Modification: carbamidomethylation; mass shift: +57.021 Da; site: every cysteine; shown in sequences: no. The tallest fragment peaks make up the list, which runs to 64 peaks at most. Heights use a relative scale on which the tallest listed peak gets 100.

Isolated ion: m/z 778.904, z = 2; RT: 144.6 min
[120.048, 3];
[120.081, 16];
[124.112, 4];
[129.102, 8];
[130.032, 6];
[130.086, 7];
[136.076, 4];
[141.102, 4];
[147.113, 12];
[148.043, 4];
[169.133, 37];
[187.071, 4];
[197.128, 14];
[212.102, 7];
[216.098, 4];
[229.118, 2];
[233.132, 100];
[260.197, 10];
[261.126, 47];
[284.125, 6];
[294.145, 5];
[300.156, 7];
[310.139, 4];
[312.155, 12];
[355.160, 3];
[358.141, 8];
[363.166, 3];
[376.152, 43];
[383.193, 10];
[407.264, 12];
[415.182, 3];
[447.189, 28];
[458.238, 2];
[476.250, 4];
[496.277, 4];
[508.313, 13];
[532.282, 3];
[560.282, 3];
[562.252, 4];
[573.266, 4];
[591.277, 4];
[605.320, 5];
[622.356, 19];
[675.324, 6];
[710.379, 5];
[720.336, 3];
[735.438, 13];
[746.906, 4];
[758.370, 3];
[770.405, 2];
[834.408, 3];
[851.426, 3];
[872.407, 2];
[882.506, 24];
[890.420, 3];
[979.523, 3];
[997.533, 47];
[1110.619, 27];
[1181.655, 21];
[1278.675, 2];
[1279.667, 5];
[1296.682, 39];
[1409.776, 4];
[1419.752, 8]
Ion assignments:
m/z 147.113: y(1) +K
m/z 260.197: y(2) +L
m/z 407.264: y(3) +F
m/z 508.313: y(4) +T
m/z 622.356: y(5) +N
m/z 735.438: y(6) +L
m/z 882.506: y(7) +F
m/z 997.533: y(8) +D
m/z 1110.619: y(9) +L
m/z 1181.655: y(10) +A
m/z 1296.682: y(11) +D
m/z 1409.776: y(12) +L
m/z 261.126: b(2) +M(+15.99)L
m/z 376.152: b(3) +D
m/z 447.189: b(4) +A
m/z 129.102: y(1)-H2O
m/z 130.086: y(1)-NH3
m/z 979.523: y(8)-H2O
m/z 1278.675: y(11)-H2O
m/z 1279.667: y(11)-NH3
m/z 197.128: b(2)-CH4SO
m/z 312.155: b(3)-CH4SO
m/z 358.141: b(3)-H2O
m/z 383.193: b(4)-CH4SO
m/z 496.277: b(5)-CH4SO
m/z 758.370: b(7)-CH4SO
m/z 120.048: a(1)
m/z 233.132: a(2)
m/z 746.906: precursor-CH4SO^2
m/z 187.071: int(DA)
m/z 216.098: int(NT)
m/z 229.118: int(LD)
m/z 300.156: int(LDA)
m/z 363.166: int(NTF)
m/z 415.182: int(DALD)
m/z 476.250: int(FLNT)
m/z 120.081: immonium F
Candidate peptides:
  M(+15.99)LDALDFLNTFLK [99%]
Modifications: oxidation on M1
Molecular formula: C72H113N15O21S
Intensity explained: 80%
Cleavages seen: 12 of 12
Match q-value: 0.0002
Protein: glutathione transferase (GSTD1, A0A1S4EXN7)
Species: Aedes aegypti
Neutral mass: 1555.793 Da
Order not fixed by the main ion series: none

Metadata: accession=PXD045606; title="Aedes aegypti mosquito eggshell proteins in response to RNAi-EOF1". The origin of the sample is Aedes aegypti aegypti. Recorded for this sample: material: eggshell from mature ovarian follicles; extract: 6 M guanidine hydrochloride extraction, gel band; time: 4 days after blood meal. Proteolytic enzyme: trypsin. Mass spectrometer: Q Exactive Plus.